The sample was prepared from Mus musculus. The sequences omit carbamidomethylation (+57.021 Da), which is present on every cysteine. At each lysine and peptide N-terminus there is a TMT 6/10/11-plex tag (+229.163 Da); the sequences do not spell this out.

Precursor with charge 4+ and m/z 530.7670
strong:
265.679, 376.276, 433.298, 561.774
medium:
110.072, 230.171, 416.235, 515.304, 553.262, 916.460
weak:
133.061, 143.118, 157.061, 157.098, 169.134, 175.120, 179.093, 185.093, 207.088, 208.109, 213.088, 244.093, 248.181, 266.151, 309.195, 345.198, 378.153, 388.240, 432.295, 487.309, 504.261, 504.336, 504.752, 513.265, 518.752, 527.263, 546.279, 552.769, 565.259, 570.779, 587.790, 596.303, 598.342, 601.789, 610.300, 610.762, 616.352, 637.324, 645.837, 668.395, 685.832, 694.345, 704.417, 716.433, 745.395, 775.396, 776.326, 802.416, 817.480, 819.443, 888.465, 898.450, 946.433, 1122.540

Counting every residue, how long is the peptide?
A total of 16 residues.

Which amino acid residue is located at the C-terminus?
That is lysine (K).

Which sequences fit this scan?
DAVTEGNHS[+79.9663]PVSSPGK, firm, 98%

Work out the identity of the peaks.
- 110.072: imm(H)
- 157.098: internal SP-CO
- 185.093: internal SP
- 230.171: tag ion
- 265.679: y3++
- 309.195: y4++
- 345.198: b1+
- 376.276: y1+
- 388.240: a2+
- 416.235: b2+
- 433.298: y2+
- 487.309: a3+
- 515.304: b3+
- 518.752: b8-NH3++
- 527.263: b8++
- 561.774: b9-H3PO4++
- 598.342: b4-H2O+
- 610.300: b10-H3PO4++
- 610.762: b9++
- 616.352: b4+
- 704.417: y5+
- 745.395: b5+
- 802.416: b6+
- 888.465: a7+
- 898.450: b7-H2O+
- 916.460: b7+
- 1122.540: b9-H3PO4+